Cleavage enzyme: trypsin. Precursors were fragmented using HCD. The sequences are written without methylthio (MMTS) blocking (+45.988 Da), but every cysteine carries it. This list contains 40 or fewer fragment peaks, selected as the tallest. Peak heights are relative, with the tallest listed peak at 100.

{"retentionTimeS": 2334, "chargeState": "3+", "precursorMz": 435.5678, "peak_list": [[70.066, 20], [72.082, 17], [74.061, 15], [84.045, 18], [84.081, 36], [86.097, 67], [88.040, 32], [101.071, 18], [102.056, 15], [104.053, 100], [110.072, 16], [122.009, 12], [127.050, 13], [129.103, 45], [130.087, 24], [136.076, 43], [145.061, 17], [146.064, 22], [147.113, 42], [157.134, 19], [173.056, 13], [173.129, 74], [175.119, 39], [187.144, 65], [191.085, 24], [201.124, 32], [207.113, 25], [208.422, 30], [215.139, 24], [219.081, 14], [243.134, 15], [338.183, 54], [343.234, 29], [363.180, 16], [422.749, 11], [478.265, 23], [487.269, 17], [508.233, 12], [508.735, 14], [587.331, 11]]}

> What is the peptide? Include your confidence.
MSLESSQAKPVK
Reliability: almost certain, 99%
Not ruled out: none in contention

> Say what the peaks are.
immonium P 70.07
immonium V 72.08
y1(2+) 74.06
immonium E-H2O 84.05
immonium K-NH3 84.08
immonium L/I 86.10
immonium Q 101.07
immonium E 102.06
immonium M 104.05
y1-H2O 129.10
y1-NH3 130.09
y1 147.11
a2 191.09
b2 219.08
y3 343.23
y8(2+) 422.75
y9-H2O(2+) 478.27
y9(2+) 487.27
y11(2+) 587.33

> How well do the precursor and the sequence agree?
Taking 435.5675 as the calculated m/z, the error equals +0.8 ppm.

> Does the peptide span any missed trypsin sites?
None were missed.

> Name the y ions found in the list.
y1, y3, y8, y9 and y11.

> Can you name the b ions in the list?
b2.